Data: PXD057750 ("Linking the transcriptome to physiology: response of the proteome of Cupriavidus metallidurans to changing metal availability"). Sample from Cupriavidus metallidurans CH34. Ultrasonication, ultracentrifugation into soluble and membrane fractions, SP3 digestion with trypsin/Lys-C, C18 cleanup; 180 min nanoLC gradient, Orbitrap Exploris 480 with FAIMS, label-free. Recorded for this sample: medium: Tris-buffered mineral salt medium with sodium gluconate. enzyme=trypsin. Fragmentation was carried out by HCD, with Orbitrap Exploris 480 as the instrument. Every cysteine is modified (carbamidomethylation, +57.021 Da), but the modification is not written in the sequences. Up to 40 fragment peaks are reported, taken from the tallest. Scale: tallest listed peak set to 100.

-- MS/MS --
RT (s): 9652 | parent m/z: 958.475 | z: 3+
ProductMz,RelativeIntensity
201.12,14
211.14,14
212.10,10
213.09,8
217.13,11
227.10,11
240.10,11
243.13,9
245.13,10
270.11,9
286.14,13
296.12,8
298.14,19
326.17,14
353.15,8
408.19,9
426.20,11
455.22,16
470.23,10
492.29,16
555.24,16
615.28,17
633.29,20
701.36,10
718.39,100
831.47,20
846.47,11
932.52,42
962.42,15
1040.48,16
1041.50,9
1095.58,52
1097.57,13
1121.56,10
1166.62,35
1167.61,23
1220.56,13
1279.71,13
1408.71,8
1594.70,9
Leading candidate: GPDTVYPFYPAEQELAYTLPEFGIR
Confidence in the match: very strong, 99%
Modified residues: none
Calculated mass: 2872.3960 Da
Explained intensity: 76%
Bonds covered: 12 of 24
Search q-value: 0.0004
Assigned peaks: y4+ 492.29; y6+ 718.39; y7+ 831.47; y8+ 932.52; y9+ 1095.58; y10+ 1166.62; y11+ 1279.71; y24++ 1408.71; b3+ 270.11; b5+ 470.23; b6+ 633.29; b9+ 1040.48; b14+ 1594.70; y6-NH3+ 701.36; b4-H2O+ 353.15; b6-H2O+ 615.28; int TV 201.12; int LP 211.14; int PD 213.09; int PF-CO 217.13; int PE 227.10; int EL 243.13; int PF 245.13; int PAE 298.14; int YPF 408.19; int PAEQ 426.20; int PAEQE 555.24